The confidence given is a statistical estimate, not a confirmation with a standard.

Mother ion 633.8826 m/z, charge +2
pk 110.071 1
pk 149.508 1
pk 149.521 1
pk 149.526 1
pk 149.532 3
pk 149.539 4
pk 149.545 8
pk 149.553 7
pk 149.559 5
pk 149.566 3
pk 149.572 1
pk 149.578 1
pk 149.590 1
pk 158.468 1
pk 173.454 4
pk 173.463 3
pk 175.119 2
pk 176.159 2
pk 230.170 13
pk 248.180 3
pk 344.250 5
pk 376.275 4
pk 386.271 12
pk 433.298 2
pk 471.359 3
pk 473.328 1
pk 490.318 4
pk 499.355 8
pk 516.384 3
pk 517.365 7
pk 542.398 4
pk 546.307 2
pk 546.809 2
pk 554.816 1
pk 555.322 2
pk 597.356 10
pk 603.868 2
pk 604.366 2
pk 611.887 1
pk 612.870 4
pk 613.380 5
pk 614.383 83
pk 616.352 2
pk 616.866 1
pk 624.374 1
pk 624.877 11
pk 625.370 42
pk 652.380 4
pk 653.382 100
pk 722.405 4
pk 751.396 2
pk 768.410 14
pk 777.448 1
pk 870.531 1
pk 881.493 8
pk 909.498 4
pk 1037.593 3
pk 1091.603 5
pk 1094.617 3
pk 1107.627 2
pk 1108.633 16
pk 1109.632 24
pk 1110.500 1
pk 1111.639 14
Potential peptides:
1. [TMT6plex]-RLN[Deamidated]YGGK[TMT6plex] (0.99)
Mods: a TMT 6/10/11-plex tag on the N-terminus, deamidation on N3 and a TMT 6/10/11-plex tag on K7
Molecular formula: C51[13C]8H97N13[15N]2O15
Theoretical neutral mass: 1265.7498 Da
Mass error: +0.7 ppm
Intensity explained: 64%
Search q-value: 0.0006
Species: Homo sapiens
Measured neutral mass: 1265.751 Da
Identified fragments:
* 230.170 = cleaved tag
* 376.275 = y1
* 386.271 = b1
* 433.298 = y2
* 471.359 = a2
* 490.318 = y3
* 499.355 = b2
* 597.356 = b3-NH3
* 614.383 = b3
* 624.877 = prec-H2O++
* 625.370 = prec-NH3++
* 653.382 = y4
* 768.410 = y5
* 777.448 = b4
* 881.493 = y6

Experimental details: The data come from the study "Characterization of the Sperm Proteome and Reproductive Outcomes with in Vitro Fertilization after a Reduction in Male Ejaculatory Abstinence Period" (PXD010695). Species: Homo sapiens. Sample conditions: material: sperm from semen; clinical group: normal. Protease used: trypsin. Run on Orbitrap Fusion, fragmented with HCD.